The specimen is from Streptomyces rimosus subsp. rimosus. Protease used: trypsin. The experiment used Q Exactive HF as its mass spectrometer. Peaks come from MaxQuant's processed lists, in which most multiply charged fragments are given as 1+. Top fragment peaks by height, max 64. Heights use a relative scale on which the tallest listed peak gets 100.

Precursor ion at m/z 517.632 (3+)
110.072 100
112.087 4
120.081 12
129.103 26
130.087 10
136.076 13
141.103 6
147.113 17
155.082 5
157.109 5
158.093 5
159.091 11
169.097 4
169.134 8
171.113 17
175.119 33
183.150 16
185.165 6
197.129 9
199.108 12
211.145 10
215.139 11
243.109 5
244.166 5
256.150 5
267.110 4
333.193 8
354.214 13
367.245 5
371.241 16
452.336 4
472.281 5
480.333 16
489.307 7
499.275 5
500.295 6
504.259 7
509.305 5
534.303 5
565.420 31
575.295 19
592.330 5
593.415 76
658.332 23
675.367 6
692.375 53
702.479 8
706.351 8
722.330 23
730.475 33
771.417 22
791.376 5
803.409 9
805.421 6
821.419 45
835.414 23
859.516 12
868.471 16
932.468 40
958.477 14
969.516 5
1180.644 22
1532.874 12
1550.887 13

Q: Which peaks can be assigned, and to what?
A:
ion	m/z
y(1)	175.119
y(3)	371.241
y(4)	534.303
y(6)	692.375
y(7)	821.419
y(8)	958.477
b(3)	367.245
b(4)	480.333
b(5)	593.415
b(6)	730.475
b(7)	859.516
b(10)	1180.644
y(1)-H2O	157.109
y(1)-NH3	158.093
y(3)-NH3	354.214
y(7)-H2O	803.409
b(9)-H2O^2	500.295
a(4)	452.336
a(5)	565.420
a(6)	702.479
precursor	1550.887
int(PV-CO)	169.134
int(PL-CO)	183.150
int(PV)	197.129
int(PL)	211.145
int(HE)	267.110
imm. H	110.072
imm. R-NH3	112.087
imm. Y	136.076

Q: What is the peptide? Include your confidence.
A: RPLLLHETGYPVR
Estimated confidence: very high
Other candidates: none found